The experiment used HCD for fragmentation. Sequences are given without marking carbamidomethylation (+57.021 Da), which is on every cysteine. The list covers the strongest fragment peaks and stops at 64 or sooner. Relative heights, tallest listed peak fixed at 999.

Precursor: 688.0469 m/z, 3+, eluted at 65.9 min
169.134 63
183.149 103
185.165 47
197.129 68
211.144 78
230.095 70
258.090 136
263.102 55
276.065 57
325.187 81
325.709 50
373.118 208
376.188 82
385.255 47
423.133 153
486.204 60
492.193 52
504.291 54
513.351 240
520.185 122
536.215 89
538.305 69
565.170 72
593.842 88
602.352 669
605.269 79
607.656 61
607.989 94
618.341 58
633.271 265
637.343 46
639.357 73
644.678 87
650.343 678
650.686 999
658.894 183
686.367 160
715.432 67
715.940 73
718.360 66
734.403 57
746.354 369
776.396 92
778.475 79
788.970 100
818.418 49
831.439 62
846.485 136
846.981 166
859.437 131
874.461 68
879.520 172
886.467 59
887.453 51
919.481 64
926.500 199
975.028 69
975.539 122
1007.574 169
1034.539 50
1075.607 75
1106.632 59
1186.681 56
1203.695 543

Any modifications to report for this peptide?
No, none to report.

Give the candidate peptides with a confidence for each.
1. IPCDFLIPVQTQHPIRK	almost certain

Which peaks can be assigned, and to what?
169.134 -> int. PV-CO | 183.149 -> a2 | 197.129 -> int. PV | 211.144 -> b2 | 230.095 -> int. PC-CO | 258.090 -> int. PC | 263.102 -> int. DF | 276.065 -> int. CD | 325.187 -> int. PVQ | 325.709 -> y5 2+ | 373.118 -> int. PCD | 376.188 -> int. DFL | 423.133 -> int. CDF | 486.204 -> b4 | 504.291 -> y8 2+ | 513.351 -> y4 | 520.185 -> int. PCDF | 536.215 -> int. CDFL | 593.842 -> y10-NH3 2+ | 602.352 -> y10 2+ | 633.271 -> b5 | 658.894 -> y11 2+ | 715.432 -> y12 2+ | 715.940 -> y12 2+ M+1 | 718.360 -> a6 | 746.354 -> b6 | 778.475 -> y6 | 788.970 -> y13 2+ | 831.439 -> a7 | 846.485 -> y14 2+ | 846.981 -> y14 2+ M+1 | 859.437 -> b7 | 879.520 -> y7 | 926.500 -> y15 2+ | 975.028 -> y16 2+ | 1007.574 -> y8 | 1186.681 -> y10-NH3 | 1203.695 -> y10

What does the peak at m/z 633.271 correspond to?
Peak at m/z 633.271, assigned b5: the first 5 residues (IPCDF), charge 1+.